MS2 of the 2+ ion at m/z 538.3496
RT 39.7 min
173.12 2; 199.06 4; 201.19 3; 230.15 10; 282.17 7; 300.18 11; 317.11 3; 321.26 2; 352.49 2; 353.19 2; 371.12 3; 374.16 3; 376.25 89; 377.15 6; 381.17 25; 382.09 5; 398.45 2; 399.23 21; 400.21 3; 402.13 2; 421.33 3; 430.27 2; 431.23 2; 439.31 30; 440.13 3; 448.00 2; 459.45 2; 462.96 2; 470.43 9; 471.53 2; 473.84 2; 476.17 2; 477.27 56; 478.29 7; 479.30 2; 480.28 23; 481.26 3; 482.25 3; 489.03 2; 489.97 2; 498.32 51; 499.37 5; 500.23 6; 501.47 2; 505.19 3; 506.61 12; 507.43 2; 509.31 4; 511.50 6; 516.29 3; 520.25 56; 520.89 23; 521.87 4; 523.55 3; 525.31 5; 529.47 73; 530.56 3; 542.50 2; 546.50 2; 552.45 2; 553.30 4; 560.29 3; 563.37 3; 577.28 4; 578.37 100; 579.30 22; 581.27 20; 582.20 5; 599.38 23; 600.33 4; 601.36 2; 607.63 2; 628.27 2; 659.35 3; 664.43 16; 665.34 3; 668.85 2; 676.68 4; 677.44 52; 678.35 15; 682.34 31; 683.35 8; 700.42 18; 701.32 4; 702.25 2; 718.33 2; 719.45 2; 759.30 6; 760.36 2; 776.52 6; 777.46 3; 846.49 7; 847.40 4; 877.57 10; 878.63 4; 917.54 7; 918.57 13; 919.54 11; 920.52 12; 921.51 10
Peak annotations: 376.25 y1 +K(tmt) | 477.27 y2 +T | 578.37 y3 +T | 677.44 y4 +V | 776.52 y5 +V | 877.57 y6 +T | 439.31 y6++ | 199.06 b2 +VV | 300.18 b3 +T | 399.23 b4 +V | 498.32 b5 +V | 599.38 b6 +T | 700.42 b7 +T | 282.17 b3-H2O | 381.17 b4-H2O | 480.28 b5-H2O | 581.27 b6-H2O | 682.34 b7-H2O | 529.47 p-H2O++ | 377.15 y1 isotope | 382.09 b4-H2O isotope | 400.21 b4 isotope | 478.29 y2 isotope | 481.26 b5-H2O isotope | 499.37 b5 isotope | 579.30 y3 isotope | 582.20 b6-H2O isotope | 600.33 b6 isotope | 678.35 y4 isotope | 683.35 b7-H2O isotope | 701.32 b7 isotope | 777.46 y5 isotope | 878.63 y6 isotope
Rank 1: VVTVVTTK(tmt) - almost certain
Mods: a TMT 6/10/11-plex tag on K8
Calculated monoisotopic mass: 1074.6852 Da
Precursor error: -0.5 ppm
Matched intensity: 69%
Bonds covered: 6 of 7

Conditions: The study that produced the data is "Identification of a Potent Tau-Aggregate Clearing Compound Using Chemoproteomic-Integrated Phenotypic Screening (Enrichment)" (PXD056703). Origin (species): Homo sapiens. Chemoproteomic target identification for a tau-aggregate clearing compound: SH-SY5Y cells were treated with photoaffinity/alkyne probe compounds with or without excess competitor compound, and probe-labelled proteins were enriched and quantified by TMT multiplexing. The study aims to find the protein targets (e.g. ER thioredoxin-domain proteins) that mediate tau aggregate clearance. Experimental condition: strain: SH-SY5Y; material: cell lysate; extract: streptavidin enrichment of probe-labelled proteins. Digested with trypsin. The instrument was Orbitrap Fusion Lumos, and the fragmentation method was CID. Fragment m/z values are accurate only to about 0.5.